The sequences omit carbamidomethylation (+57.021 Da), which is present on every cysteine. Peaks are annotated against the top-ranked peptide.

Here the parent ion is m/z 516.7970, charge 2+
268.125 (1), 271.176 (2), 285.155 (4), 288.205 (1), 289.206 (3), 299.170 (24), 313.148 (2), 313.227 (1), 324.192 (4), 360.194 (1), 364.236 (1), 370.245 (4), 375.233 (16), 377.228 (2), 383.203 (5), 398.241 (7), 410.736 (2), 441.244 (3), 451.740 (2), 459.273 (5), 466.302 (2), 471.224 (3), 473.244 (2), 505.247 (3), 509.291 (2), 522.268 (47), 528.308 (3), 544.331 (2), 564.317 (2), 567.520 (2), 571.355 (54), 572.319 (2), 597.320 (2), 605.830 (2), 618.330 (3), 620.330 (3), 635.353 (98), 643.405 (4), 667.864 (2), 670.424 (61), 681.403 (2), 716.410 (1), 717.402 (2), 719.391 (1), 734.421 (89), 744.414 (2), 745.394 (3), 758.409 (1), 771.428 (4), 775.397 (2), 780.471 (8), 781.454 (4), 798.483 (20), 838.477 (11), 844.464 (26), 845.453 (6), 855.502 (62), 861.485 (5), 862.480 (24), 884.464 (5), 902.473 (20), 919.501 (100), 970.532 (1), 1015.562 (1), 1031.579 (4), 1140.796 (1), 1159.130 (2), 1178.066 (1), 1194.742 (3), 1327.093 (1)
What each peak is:
y2 288.205
y3 375.233
y4 522.268
y5 635.353
y6 734.421
y7 862.480
y8 919.501
b3 299.170
b4 398.241
b7 745.394
y4-NH3 505.247
y5-CH4SO 571.355
y5-NH3 618.330
y6-CH4SO 670.424
y6-H2O 716.410
y6-NH3 717.402
y7-CH4SO 798.483
y7-H2O 844.464
y7-NH3 845.453
y8-CH4SO 855.502
y8-NH3 902.473
y8-NH3++ 451.740
a3 271.176
a4 370.245
GQV internal 285.155
VIM[Oxidation] internal 360.194
Peptide call: IGQVIM[Oxidation]SIR
Confidence in the match: near certain, 99%
Formula: C44H81N13O13S
Calculated mass: 1031.5798 Da
Mass error: -0.3 ppm
Backbone bonds with an ion: 7 of 8
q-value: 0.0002
Measured neutral mass: 1031.579 Da

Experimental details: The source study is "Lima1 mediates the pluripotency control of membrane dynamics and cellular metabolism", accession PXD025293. Sampled organism(s): Mus musculus. Proximity-biotinylated lysates (1 mg) digested with LysC/trypsin; biotinylated peptides enriched with anti-biotin antibody beads; C18 Stage tips; nanoElute C18 90 min gradient; timsTOF Pro positive mode PASEF. Sample details: treatment: proximity-dependent biotinylation of Lima1 interactors; extract: anti-biotin antibody enrichment of biotinylated peptides. Proteins were cut into peptides with trypsin. The instrument in this experiment was timsTOF Pro. Peaks come from MaxQuant's processed lists, in which most multiply charged fragments are given as 1+.